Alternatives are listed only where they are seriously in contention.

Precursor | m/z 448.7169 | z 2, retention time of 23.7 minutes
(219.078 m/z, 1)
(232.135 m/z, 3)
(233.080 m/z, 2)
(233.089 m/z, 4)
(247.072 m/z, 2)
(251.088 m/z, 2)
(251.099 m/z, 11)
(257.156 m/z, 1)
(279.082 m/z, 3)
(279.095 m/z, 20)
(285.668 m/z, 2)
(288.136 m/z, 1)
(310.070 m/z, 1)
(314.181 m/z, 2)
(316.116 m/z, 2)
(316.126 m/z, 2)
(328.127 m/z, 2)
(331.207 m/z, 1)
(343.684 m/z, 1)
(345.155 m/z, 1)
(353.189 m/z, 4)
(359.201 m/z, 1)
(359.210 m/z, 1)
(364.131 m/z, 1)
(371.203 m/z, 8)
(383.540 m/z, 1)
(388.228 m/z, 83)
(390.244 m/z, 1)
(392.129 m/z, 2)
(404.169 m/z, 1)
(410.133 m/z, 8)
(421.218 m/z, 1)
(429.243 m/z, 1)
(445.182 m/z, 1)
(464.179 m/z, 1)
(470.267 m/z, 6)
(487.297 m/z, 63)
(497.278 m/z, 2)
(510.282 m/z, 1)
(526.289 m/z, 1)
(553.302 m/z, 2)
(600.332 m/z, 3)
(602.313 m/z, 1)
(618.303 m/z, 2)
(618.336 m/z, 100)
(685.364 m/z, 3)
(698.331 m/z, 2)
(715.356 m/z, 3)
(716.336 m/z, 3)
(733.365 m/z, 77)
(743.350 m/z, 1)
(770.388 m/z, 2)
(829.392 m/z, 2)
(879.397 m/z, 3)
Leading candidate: YDMVGVGR - firm, 99%
Modified residues: none
Molecular formula: C38H61N11O12S
Error: -3.3 ppm
Share of listed intensity explained: 86%
Backbone bonds with an ion: 6 of 7
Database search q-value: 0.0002
From protein: Old yellow enzyme (OYE)-family NADH:flavin oxidoreductase (CCNA_02213, A0A0H3C8H7)
Organism: Caulobacter vibrioides
Residues whose order the peaks leave open: G7-R8
Fragment annotation: 232.14 [y2+]; 331.21 [y3+]; 388.23 [y4+]; 487.30 [y5+]; 618.34 [y6+]; 733.37 [y7+]; 279.10 [b2+]; 410.13 [b3+]; 314.18 [y3-NH3+]; 371.20 [y4-NH3+]; 470.27 [y5-NH3+]; 715.36 [y7-H2O+]; 716.34 [y7-NH3+]; 392.13 [b3-H2O+]; 251.10 [a2+]; 219.08 [internal DM-CO]; 247.07 [internal DM]; 288.14 [internal MVG]

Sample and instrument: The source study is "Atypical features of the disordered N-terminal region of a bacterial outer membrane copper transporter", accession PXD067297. Species of origin: Caulobacter vibrioides NA1000. The sample: strain: NA1000; medium: PYE. Protein digestion was performed with trypsin. Tandem mass spectra were obtained on timsTOF Pro.